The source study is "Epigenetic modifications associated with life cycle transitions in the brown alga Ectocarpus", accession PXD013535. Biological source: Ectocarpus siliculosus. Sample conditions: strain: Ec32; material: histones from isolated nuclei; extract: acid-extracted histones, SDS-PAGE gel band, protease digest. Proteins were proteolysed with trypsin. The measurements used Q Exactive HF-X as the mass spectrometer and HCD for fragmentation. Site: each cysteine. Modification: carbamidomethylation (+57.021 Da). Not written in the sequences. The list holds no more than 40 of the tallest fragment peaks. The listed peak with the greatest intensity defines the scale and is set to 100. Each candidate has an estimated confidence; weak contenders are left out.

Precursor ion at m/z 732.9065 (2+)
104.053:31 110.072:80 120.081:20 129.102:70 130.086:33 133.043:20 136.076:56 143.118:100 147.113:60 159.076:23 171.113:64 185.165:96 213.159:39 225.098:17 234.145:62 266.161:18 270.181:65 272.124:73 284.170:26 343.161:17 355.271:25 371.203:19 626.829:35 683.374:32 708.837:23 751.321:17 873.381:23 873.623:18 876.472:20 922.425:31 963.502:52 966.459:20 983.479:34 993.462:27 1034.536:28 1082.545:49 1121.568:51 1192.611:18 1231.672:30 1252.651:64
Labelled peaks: 129.102 y1-H2O | 130.086 y1-NH3 | 136.076 immonium Y | 143.118 internal IG-CO | 147.113 y1 | 171.113 internal IG | 185.165 a2 | 213.159 b2 | 234.145 y2 | 270.181 b3 | 626.829 y11++ | 683.374 y12++ | 966.459 y8-NH3 | 983.479 y8 | 1082.545 y9 | 1231.672 b11 | 1252.651 y11
Peptide: VIGIVSERDYVSK [99%]
Chemical formula: C65H109N17O21 | Calculated monoisotopic mass: 1463.7984 Da | Precursor error: +0.0 ppm | Explained intensity: 57% | Bond coverage: 7 of 12 | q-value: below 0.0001 | Protein: CBS domain-containing protein (Esi_0008_0234, D7G770) | Position in protein: 103-115 | Precursor neutral mass: 1463.798 Da
Probable co-eluting peptide: GDVASASTEADLTVK (2+, m/z 732.37): 272.124 b3 | 343.161 b4 | 876.472 y8 | 963.502 y9 | 1034.536 y10 | 1121.568 y11 | 1192.611 y12